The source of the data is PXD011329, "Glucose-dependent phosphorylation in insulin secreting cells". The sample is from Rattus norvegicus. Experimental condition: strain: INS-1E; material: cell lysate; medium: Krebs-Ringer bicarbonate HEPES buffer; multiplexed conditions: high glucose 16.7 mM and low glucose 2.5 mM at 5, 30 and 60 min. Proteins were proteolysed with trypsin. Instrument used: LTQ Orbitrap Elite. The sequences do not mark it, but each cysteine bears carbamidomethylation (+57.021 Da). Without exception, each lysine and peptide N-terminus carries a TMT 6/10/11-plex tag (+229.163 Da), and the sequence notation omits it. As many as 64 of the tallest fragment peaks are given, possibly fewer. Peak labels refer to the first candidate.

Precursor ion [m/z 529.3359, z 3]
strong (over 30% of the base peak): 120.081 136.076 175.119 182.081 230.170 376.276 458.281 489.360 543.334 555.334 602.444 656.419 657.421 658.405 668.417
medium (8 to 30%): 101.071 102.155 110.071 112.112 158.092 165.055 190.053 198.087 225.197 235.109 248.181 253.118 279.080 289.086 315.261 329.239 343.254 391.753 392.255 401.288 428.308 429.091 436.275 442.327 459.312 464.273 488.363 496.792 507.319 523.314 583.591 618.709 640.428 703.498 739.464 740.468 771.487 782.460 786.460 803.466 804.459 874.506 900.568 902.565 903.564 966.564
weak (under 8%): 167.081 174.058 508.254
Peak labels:
376.276 y1 +K
489.360 y2 +L
602.444 y3 +L
703.498 y4 +T
343.254 b1 +L
458.281 b2 +D
555.334 b3 +P
668.417 b4 +I
782.460 b5 +N
900.568 y6-H2O
315.261 a1
230.170 tag ion
Proposed peptides:
1) LDPINTTLLK | 0.99
Molecular formula: C67[13C]8H130N14[15N]2O20
Intensity explained: 35%
Bonds covered: 9 of 9
Observed mass: 1584.986 Da